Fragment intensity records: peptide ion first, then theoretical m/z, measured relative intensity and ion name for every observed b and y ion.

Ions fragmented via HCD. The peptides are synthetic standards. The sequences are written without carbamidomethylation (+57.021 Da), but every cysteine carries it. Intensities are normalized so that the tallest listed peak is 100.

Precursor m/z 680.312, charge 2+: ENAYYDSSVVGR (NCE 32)
	175.1190 / 4 y1
	232.1404 / 15 y2
	244.0928 / 24 b2
	315.1299 / 27 b3
	331.2088 / 10 y3
	430.2773 / 5 y4
	478.1932 / 3 b4
	517.3093 / 9 y5
	604.3413 / 40 y6
	719.3682 / 63 y7
	882.4316 / 100 y8
	1045.4949 / 44 y9
	1116.5320 / 26 y10

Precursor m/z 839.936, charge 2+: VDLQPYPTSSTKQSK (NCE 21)
	215.1026 / 4 b2
	234.1448 / 4 y2
	328.1867 / 16 b3
	362.2034 / 3 y3
	456.2453 / 44 b4
	553.2980 / 2 b5
	612.3170 / 31 y11^2
	676.3463 / 15 y12^2
	716.3614 / 15 b6
	732.8883 / 61 y13^2
	765.4101 / 1 y7
	790.4017 / 4 y14^2
	963.5106 / 28 y9
	1126.5739 / 3 y10
	1223.6266 / 100 y11
	1445.7271 / 1 b13

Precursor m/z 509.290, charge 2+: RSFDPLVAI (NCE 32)
	132.1019 / 26 y1
	203.1390 / 41 y2
	302.1479 / 8 b5^2
	302.2074 / 2 y3
	358.6899 / 3 b6^2
	408.2242 / 2 b7^2
	506.2358 / 61 b4
	603.2885 / 32 b5
	716.3726 / 100 b6
	815.4410 / 50 b7
	886.4781 / 15 b8

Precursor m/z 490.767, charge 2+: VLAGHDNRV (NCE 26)
	213.1598 / 36 b2
	284.1969 / 5 b3
	320.6617 / 14 y5^2
	341.2183 / 2 b4
	349.1725 / 22 y6^2
	384.6910 / 100 y7^2
	388.2303 / 19 y3
	432.2278 / 5 b8^2
	441.2330 / 80 y8^2
	478.2773 / 5 b5
	503.2572 / 12 y4
	593.3042 / 10 b6
	640.3162 / 12 y5
	697.3376 / 36 y6
	768.3748 / 97 y7
	881.4588 / 7 y8

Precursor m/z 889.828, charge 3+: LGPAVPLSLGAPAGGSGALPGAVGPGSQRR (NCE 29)
	175.1190 / 1 y1
	268.1656 / 11 b3
	339.2027 / 22 b4
	438.2711 / 27 b5
	846.4504 / 11 y19^2
	881.9690 / 2 y20^2
	910.4797 / 11 y21^2
	967.0217 / 4 y22^2
	1010.5378 / 6 y23^2
	1067.0798 / 2 y24^2
	1115.6062 / 100 y25^2
	1165.1404 / 4 y26^2

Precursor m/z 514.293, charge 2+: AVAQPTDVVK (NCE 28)
	147.1128 / 3 y1
	171.1128 / 32 b2
	242.1499 / 9 b3
	246.1812 / 2 y2
	329.6921 / 4 y6^2
	345.2496 / 2 y3
	370.2085 / 4 b4
	429.2400 / 1 y8^2
	460.2766 / 2 y4
	561.3243 / 2 y5
	658.3770 / 100 y6
	786.4356 / 7 y7
	857.4727 / 51 y8

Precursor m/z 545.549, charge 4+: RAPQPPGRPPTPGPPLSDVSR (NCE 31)
	175.1190 / 5 y1
	227.1321 / 5 b4^2
	228.1455 / 6 b2
	262.1510 / 1 y2
	352.2017 / 1 b10^3
	361.2194 / 8 y3
	387.2112 / 5 y7^2
	430.7461 / 3 b8^2
	435.7376 / 31 y8^2
	453.2568 / 33 b4
	476.2463 / 5 y4
	501.9442 / 4 b15^3
	512.7747 / 7 y10^2
	563.2784 / 16 y5
	576.3127 / 13 y17^3
	578.3227 / 26 b11^2
	626.8491 / 1 b12^2
	647.3624 / 9 b6
	651.3498 / 1 y19^3
	655.3598 / 100 b13^2
	660.3513 / 2 y13^2
	676.3624 / 9 y6
	703.8862 / 2 b14^2
	704.3839 / 3 b7
	766.9126 / 4 y15^2
	773.4152 / 44 y7
	815.4390 / 32 y16^2
	852.4706 / 1 b17^2
	863.9654 / 13 y17^2
	870.4680 / 6 y8
	927.4894 / 5 y9
	1024.5422 / 1 y10

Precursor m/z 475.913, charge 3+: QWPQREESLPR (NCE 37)
	175.1190 / 11 y1
	272.1717 / 10 y2
	385.2558 / 2 y3
	443.7407 / 8 y7^2
	472.2878 / 10 y4
	507.7700 / 17 y8^2
	556.2964 / 100 y9^2
	601.3304 / 5 y5
	649.3360 / 4 y10^2
	730.3730 / 6 y6